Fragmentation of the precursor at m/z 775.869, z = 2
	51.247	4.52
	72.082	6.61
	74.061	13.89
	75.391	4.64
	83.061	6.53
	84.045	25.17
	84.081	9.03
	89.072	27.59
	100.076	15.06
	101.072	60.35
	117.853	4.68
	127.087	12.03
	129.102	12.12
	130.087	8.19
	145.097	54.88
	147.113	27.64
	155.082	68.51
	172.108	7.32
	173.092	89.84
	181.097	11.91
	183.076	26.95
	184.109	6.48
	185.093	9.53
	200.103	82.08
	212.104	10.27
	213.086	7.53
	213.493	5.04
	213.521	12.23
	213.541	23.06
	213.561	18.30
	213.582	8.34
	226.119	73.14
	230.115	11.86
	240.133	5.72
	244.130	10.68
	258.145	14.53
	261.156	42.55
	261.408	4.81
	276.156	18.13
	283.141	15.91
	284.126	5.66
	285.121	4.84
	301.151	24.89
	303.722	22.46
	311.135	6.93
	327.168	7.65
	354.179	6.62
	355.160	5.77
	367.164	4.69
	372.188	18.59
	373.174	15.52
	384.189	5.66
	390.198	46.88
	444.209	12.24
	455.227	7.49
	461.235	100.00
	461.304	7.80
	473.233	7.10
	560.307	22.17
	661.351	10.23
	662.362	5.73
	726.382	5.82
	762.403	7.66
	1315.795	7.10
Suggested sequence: ATAQTNSDTTVANEK, probability 99%
Monoisotopic mass: 1549.7220 Da
Bonds covered: 11 of 14
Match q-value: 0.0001
Source protein: Exopolysaccharide export protein/domain GumC/Wzc1 (GumC) (R53137_KAKDMLNK_00104, A0ABN9YNG7)
Species: Fructobacillus tropaeoli
Stretches of unproven order: A1-T2, N6-D8
Peak identities:
- 147.113: y1
- 276.156: y2
- 390.198: y3
- 461.235: y4
- 560.307: y5
- 661.351: y6
- 762.403: y7
- 173.092: b2
- 244.130: b3
- 372.188: b4
- 473.233: b5
- 129.102: y1-18
- 130.087: y1-17
- 258.145: y2-18
- 373.174: y3-17
- 444.209: y4-17
- 155.082: b2-18
- 226.119: b3-18
- 354.179: b4-18
- 355.160: b4-17
- 455.227: b5-18
- 145.097: a2
- 172.108: internal AQ-28
- 200.103: internal AQ
- 212.104: internal QT-18
- 230.115: internal QT
- 283.141: internal TAQ-18
- 301.151: internal TAQ
- 72.082: Imm-V
- 74.061: Imm-T
- 84.045: Imm-E-18
- 84.081: Imm-K-17
- 101.072: Imm-Q

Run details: Biological source: Fructobacillus tropaeoli. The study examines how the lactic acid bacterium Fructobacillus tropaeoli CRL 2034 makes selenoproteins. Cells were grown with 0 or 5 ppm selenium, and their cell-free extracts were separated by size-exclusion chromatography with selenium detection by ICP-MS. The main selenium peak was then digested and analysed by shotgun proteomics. Sample conditions: strain: CRL 2034; material: cell-free extract; medium: MRSf; time: 24 h growth; extract: size-exclusion chromatography selenium peak fraction, trypsin digest. Protease for the digest: trypsin. Instrument: Q Exactive HF; fragmentation: HCD.